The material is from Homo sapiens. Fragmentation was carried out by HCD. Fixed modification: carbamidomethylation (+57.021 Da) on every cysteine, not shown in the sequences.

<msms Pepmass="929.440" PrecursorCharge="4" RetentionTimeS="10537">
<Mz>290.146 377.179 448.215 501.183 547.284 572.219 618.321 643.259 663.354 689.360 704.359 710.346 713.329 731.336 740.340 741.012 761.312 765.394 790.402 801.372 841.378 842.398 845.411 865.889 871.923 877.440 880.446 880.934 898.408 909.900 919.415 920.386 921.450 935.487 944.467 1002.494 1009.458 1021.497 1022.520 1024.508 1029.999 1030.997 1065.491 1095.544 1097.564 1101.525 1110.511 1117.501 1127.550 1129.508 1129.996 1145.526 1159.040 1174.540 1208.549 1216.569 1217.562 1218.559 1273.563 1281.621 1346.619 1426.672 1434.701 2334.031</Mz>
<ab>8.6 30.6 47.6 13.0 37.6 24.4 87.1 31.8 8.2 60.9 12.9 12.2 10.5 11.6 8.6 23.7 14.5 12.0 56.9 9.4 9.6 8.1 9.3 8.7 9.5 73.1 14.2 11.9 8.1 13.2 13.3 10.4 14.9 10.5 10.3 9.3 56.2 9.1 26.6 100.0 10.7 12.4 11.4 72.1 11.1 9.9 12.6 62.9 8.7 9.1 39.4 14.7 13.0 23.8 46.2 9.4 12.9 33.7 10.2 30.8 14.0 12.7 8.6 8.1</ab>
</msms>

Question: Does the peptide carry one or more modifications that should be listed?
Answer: No modifications to list.

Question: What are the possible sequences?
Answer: EASEKWPNLIHEPLDQGNCAGSWAFSTAAVASDR, 99%

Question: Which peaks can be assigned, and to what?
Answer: 290.146 = y2 | 377.179 = y3 | 448.215 = y4 | 547.284 = y5 | 618.321 = y6 | 689.360 = y7 | 790.402 = y8 | 877.440 = y9 | 1024.508 = y10 | 1095.544 = y11 | 1281.621 = y12 | 731.336 = b6 | 1434.701 = b12 | 880.446 = b15(2+) | 944.467 = b16(2+) | 1029.999 = b18(2+) | 740.340 = b19(3+) | 1145.526 = b20(2+) | 1217.562 = b22(2+) | 1009.458 = b27(3+) | 871.923 = b15-NH3(2+) | 1208.549 = b22-H2O(2+)

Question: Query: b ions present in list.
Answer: b6, b12, b15, b16, b18, b19, b20, b22 and b27.

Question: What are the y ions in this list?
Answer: y2, y3, y4, y5, y6, y7, y8, y9, y10, y11 and y12.

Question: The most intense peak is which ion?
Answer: The peak at m/z 1024.508 comes from y10, that is, the last 10 residues (FSTAAVASDR), charge 1+.